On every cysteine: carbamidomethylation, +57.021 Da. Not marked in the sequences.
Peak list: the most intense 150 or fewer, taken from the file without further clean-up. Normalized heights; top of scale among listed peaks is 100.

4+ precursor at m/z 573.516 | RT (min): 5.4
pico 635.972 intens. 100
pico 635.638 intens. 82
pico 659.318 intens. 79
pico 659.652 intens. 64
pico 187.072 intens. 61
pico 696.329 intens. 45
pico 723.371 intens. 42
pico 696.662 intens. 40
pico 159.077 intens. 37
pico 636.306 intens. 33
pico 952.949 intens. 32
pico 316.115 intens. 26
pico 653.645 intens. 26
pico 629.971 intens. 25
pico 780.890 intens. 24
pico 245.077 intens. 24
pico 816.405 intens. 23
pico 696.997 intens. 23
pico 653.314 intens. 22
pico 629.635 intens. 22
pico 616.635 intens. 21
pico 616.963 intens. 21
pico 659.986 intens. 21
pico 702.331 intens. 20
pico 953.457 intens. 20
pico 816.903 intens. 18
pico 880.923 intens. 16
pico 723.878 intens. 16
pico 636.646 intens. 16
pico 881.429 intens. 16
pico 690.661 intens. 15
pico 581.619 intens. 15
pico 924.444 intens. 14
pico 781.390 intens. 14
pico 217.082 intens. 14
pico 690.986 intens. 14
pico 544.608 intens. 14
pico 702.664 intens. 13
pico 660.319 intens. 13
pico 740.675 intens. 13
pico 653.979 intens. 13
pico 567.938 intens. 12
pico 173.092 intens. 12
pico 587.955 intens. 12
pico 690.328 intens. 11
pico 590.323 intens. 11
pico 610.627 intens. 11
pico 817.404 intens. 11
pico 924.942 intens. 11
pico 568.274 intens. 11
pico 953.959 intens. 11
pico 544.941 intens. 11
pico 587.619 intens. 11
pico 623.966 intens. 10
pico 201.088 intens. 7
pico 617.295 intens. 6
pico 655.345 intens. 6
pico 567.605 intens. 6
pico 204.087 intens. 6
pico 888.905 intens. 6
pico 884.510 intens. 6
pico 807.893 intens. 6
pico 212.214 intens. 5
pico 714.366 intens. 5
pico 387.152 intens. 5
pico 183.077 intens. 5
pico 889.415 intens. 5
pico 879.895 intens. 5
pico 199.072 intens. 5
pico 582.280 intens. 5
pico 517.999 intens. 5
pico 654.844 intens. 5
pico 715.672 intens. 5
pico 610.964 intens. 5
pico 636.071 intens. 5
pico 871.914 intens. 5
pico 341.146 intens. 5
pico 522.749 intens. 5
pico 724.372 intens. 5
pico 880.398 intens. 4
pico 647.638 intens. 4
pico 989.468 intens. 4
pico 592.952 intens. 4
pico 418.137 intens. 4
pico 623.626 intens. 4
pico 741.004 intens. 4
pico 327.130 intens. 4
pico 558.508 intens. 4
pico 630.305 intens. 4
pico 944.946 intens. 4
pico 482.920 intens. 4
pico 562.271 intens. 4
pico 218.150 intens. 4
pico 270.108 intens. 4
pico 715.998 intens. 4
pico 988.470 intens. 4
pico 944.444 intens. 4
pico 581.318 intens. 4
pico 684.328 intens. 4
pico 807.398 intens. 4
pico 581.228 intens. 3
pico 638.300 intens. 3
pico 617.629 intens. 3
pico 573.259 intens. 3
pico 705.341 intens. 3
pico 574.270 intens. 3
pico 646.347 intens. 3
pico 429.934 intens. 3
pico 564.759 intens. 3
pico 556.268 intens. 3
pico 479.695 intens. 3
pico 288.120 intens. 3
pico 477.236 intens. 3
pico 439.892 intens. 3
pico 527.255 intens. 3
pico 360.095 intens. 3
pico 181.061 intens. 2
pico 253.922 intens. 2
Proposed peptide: ADEAGSEADHEGTHSTKRGHAK
Estimated confidence: firm
Other contenders: none
Formula: C91H143N33O37
Matched intensity: 67%
Protein match: Fibrinogen alpha chain (FGA, P02671)
Observed mass: 2290.035 Da
Order not fixed by the main ion series: G12-H14, S15-H20, A21-K22
Identified fragments:
| m/z | ion |
|---|---|
| 159.077 | a2 |
| 173.092 | int EA-CO |
| 183.077 | int EA-H2O |
| 187.072 | b2 |
| 199.072 | int SE-H2O |
| 201.088 | int EA |
| 217.082 | int SE |
| 218.150 | y2 |
| 245.077 | int DE |
| 288.120 | a3 |
| 316.115 | b3 |
| 387.152 | b4 |
| 544.608 | y15 3+ |
| 544.941 | y15 3+ isotope |
| 581.318 | y11-H2O 2+ |
| 587.619 | y16 3+ |
| 587.955 | y16 3+ isotope |
| 590.323 | y11 2+ |
| 616.635 | y17 3+ |
| 635.638 | y18 3+ |
| 635.972 | y18 3+ isotope |
| 636.306 | y18 3+ 2nd isotope |
| 636.646 | y18 3+ 3rd isotope |
| 654.844 | y12 2+ |
| 655.345 | y12 2+ isotope |
| 659.318 | y19 3+ |
| 659.652 | y19 3+ isotope |
| 659.986 | y19 3+ 2nd isotope |
| 660.319 | y19 3+ 3rd isotope |
| 702.331 | y20 3+ |
| 702.664 | y20 3+ isotope |
| 714.366 | y13-H2O 2+ |
| 723.371 | y13 2+ |
| 723.878 | y13 2+ isotope |
| 740.675 | y21 3+ |
| 741.004 | y21 3+ isotope |
| 780.890 | y14 2+ |
| 781.390 | y14 2+ isotope |
| 807.398 | y15-H2O 2+ |
| 807.893 | y15-NH3 2+ |
| 816.405 | y15 2+ |
| 816.903 | y15 2+ isotope |
| 817.404 | y15 2+ 2nd isotope |
| 871.914 | y16-H2O 2+ |
| 880.923 | y16 2+ |
| 881.429 | y16 2+ isotope |
| 884.510 | y8 |
| 924.444 | y17 2+ |
| 924.942 | y17 2+ isotope |
| 944.444 | y18-NH3 2+ |
| 944.946 | y18-NH3 2+ isotope |
| 952.949 | y18 2+ |
| 953.457 | y18 2+ isotope |
| 953.959 | y18 2+ 2nd isotope |
| 988.470 | y19 2+ |

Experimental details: The sample under study is from Homo sapiens. Breast milk peptide extracts analysed by HPLC-high resolution MS/MS on a Q Exactive instrument; peptides matched to bovine milk proteins. Sample details: material: breast milk. Peptides were fragmented with HCD.